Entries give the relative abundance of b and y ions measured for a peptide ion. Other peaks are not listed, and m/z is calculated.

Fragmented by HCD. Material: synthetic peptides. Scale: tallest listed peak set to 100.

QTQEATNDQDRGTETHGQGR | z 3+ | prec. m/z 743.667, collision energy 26
* 230.114; 32 [b2]
* 328.167; 4 [y6++]
* 392.688; 4 [y7++]
* 417.220; 13 [y4]
* 549.774; 18 [y10++]
* 607.287; 6 [y11++]
* 655.327; 6 [y6]
* 671.316; 29 [y12++]
* 723.316; 12 [b13++]
* 728.830; 19 [y13++]
* 785.851; 41 [y14++]
* 836.375; 86 [y15++]
* 871.894; 100 [y16++]
* 936.415; 71 [y17++]
* 1000.444; 79 [y18++]
* 1050.968; 17 [y19++]

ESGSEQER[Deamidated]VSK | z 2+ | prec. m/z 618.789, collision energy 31
* 147.113; 30 [y1]
* 217.082; 27 [b2]
* 234.145; 100 [y2]
* 333.213; 40 [y3]
* 490.298; 12 [y4]
* 747.400; 39 [y6]
* 876.442; 13 [y7]
* 1020.496; 15 [y9]

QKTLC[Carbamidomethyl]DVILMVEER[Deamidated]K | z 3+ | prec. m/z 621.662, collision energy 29
* 147.113; 10 [y1]
* 304.198; 14 [y2]
* 331.179; 7 [y5++]
* 373.679; 14 [b6++]
* 396.700; 4 [y6++]
* 423.213; 32 [b7++]
* 433.241; 16 [y3]
* 453.242; 4 [y7++]
* 479.755; 27 [b8++]
* 536.297; 15 [b9++]
* 562.283; 50 [y4]
* 601.817; 3 [b10++]
* 661.352; 75 [y5]
* 746.350; 26 [b6]
* 792.392; 100 [y6]
* 845.419; 74 [b7]
* 905.476; 76 [y7]
* 958.503; 57 [b8]
* 1018.560; 16 [y8]
* 1071.587; 16 [b9]
* 1202.627; 6 [b10]

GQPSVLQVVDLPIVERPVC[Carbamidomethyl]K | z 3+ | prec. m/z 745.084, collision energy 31
* 186.087; 65 [b2]
* 307.143; 3 [y2]
* 503.265; 9 [y4]
* 549.310; 44 [y9++]
* 605.852; 25 [y10++]
* 659.366; 11 [y5]
* 663.366; 11 [y11++]
* 712.900; 39 [y12++]
* 762.434; 28 [y13++]
* 788.408; 14 [y6]
* 826.464; 32 [y14++]
* 883.006; 34 [y15++]
* 887.477; 17 [y7]
* 932.540; 13 [y16++]
* 976.056; 14 [y17++]
* 1000.561; 7 [y8]
* 1024.582; 73 [y18++]
* 1097.614; 100 [y9]
* 1210.698; 20 [y10]
* 1325.725; 26 [y11]
* 1424.793; 21 [y12]
* 1523.861; 9 [y13]

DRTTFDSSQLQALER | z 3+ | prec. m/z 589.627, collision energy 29
* 175.119; 16 [y1]
* 272.135; 2 [b2]
* 304.162; 17 [y2]
* 308.674; 3 [y5++]
* 365.216; 4 [y6++]
* 368.667; 9 [b6++]
* 373.183; 3 [b3]
* 412.183; 7 [b7++]
* 417.246; 27 [y3]
* 474.231; 23 [b4]
* 488.283; 70 [y4]
* 519.728; 2 [b9++]
* 576.270; 3 [b10++]
* 616.341; 100 [y5]
* 621.299; 28 [b5]
* 675.818; 3 [b12++]
* 729.425; 74 [y6]
* 736.326; 54 [b6]
* 823.358; 31 [b7]
* 857.484; 20 [y7]
* 910.390; 17 [b8]
* 944.516; 11 [y8]
* 1038.449; 53 [b9]
* 1151.533; 8 [b10]

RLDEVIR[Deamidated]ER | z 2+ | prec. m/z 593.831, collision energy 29
* 175.119; 80 [y1]
* 270.192; 6 [b2]
* 304.162; 16 [y2]
* 385.219; 100 [b3]
* 514.262; 24 [b4]
* 613.330; 28 [b5]
* 673.399; 19 [y5]
* 726.414; 44 [b6]
* 802.442; 58 [y6]
* 917.469; 8 [y7]
* 1012.542; 28 [b8]
* 1030.553; 8 [y8]